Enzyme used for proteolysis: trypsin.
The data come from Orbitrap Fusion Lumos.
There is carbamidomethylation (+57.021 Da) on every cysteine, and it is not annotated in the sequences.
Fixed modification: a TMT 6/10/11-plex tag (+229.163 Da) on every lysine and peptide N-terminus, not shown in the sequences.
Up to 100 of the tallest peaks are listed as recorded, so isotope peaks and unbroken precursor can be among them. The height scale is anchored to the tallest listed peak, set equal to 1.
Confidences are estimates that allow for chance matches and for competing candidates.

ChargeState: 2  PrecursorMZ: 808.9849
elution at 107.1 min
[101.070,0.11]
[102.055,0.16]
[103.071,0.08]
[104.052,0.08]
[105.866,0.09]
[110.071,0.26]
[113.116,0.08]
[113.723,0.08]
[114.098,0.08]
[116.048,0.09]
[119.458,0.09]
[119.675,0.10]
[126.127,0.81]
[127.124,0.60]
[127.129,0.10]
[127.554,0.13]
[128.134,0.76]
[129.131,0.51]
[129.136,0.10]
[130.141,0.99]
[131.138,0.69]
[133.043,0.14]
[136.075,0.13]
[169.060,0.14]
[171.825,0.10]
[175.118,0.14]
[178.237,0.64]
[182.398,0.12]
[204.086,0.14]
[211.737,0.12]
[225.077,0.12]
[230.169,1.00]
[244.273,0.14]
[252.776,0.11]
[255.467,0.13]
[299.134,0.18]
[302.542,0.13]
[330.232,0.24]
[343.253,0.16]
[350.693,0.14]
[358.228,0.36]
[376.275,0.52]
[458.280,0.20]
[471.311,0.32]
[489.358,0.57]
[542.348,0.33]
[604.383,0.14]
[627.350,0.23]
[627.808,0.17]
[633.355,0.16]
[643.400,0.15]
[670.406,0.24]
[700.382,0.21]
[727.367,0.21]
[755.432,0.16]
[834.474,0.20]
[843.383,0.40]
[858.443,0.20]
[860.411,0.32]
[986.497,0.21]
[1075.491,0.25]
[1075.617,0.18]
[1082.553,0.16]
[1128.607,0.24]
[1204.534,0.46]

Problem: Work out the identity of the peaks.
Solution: 101.070: Imm-Q, 102.055: Imm-E, 126.127: tag reporter, 127.124: tag reporter, 127.129: tag reporter, 128.134: tag reporter, 129.131: tag reporter, 129.136: tag reporter, 130.141: tag reporter, 131.138: tag reporter, 230.169: cleaved tag, 330.232: a1, 358.228: b1, 376.275: y1, 471.311: b2, 489.358: y2, 542.348: b3, 604.383: y3, 670.406: b4, 834.474: y5, 1075.617: y7, 1128.607: b8

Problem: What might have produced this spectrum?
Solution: QLAQIETDLK
Estimated confidence: 99%

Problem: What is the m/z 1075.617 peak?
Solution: The peak at m/z 1075.617 comes from y7, that is, the last 7 residues (QIETDLK), charge 1+.

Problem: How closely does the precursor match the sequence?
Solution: The mass error is +0.1 ppm, as the calculated m/z is 808.9848.

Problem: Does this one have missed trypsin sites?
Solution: Missed sites: 0.